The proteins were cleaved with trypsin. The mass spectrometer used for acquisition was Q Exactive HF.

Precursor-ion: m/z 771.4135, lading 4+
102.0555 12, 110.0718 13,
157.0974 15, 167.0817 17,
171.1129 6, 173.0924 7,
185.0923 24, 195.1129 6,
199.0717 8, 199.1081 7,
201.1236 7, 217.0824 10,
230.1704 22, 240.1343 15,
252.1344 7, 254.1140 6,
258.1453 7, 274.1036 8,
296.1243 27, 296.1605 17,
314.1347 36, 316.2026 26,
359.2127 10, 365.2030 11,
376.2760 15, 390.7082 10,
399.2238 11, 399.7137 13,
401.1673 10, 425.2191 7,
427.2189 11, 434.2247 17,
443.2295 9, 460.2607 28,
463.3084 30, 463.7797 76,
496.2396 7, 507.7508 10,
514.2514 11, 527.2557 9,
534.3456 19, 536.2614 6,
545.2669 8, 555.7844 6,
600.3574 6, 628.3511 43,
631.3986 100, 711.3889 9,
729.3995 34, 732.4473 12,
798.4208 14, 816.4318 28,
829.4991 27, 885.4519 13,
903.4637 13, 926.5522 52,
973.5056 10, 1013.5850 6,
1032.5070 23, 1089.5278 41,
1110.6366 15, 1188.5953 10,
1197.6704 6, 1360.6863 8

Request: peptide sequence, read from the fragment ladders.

The precursor ion at m/z 771.4135 carries charge 4+, so its neutral mass is 3081.625 Da.

From the C-terminus, the y series, with water plus one proton (19.018) as its origin:
y1 376.2760: +357.2582 = K(+229.16)
y2 463.3084: +87.0324 = S
y3 534.3456: +71.0372 = A
y4 631.3986: +97.0530 = P
y5 732.4473: +101.0487 = T
y6 829.4991: +97.0518 = P
y7 926.5522: +97.0531 = P
y8 1013.5850: +87.0328 = S
y9 1110.6366: +97.0516 = P
y10 1197.6704: +87.0338 = S
Last y ion to whole peptide (MH+): 1884.96 = a gap, not read here

b series, read from the N-terminus, starting from a proton (1.007):
b1 359.2127: +358.2054 = E with the terminal +229.16
b2 460.2607: +101.0480 = T
b4 628.3511: +168.0904 = a gap (could be A + P, in either order)
b5 729.3995: +101.0484 = T
b6 816.4318: +87.0323 = S
b7 903.4637: +87.0319 = S
b8 1032.5070: +129.0433 = E
b9 1089.5278: +57.0208 = G
b10 1188.5953: +99.0675 = V
b12 1360.6863: +172.0910 = a gap (could be A + T, in either order)

Given the precursor mass, the b ion at 1360.6863 and the y ion at 1197.6704 break bonds that are 525.28 apart: a gap, not read here

Together the steps give (+229.16)-ET<gap 168.0904>TSSEGV<gap 172.0910><gap 525.28>SPSPPTPASK(+229.16), with each open stretch written as its mass.

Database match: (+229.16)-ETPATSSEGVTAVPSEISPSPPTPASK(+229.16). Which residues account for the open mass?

PA weighs 168.090, for the gap of 168.0904.
TA weighs 172.085, for the gap of 172.0910.
VPSEI weighs 525.280, for the gap of 525.28.
The peptide's calculated mass is 3081.612 Da.

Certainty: 99%
Explained peaks: 376.2760 -> y1, 463.3084 -> y2, 534.3456 -> y3, 631.3986 -> y4, 316.2026 -> y4++, 732.4473 -> y5, 829.4991 -> y6, 926.5522 -> y7, 463.7797 -> y7++, 1013.5850 -> y8, 1110.6366 -> y9, 1197.6704 -> y10, 359.2127 -> b1, 460.2607 -> b2, 628.3511 -> b4, 729.3995 -> b5, 816.4318 -> b6, 903.4637 -> b7, 1032.5070 -> b8, 1089.5278 -> b9, 1188.5953 -> b10, 1360.6863 -> b12, 711.3889 -> b5-H2O, 798.4208 -> b6-H2O, 885.4519 -> b7-H2O, 600.3574 -> a4, 157.0974 -> int(GV), 167.0817 -> int(PS-H2O), 171.1129 -> int(AV), 173.0924 -> int(AT), 185.0923 -> int(PS), 195.1129 -> int(PP), 199.0717 -> int(SE-H2O), 199.1081 -> int(TP), 201.1236 -> int(VT), 217.0824 -> int(SE), 240.1343 -> int(GVT-H2O), 258.1453 -> int(GVT), 274.1036 -> int(SEG), 296.1243 -> int(PSE-H2O), 296.1605 -> int(PPT), 314.1347 -> int(PSE), 427.2189 -> int(PSEI), 514.2514 -> int(PSEIS), 102.0555 -> imm. E, 230.1704 -> whole tag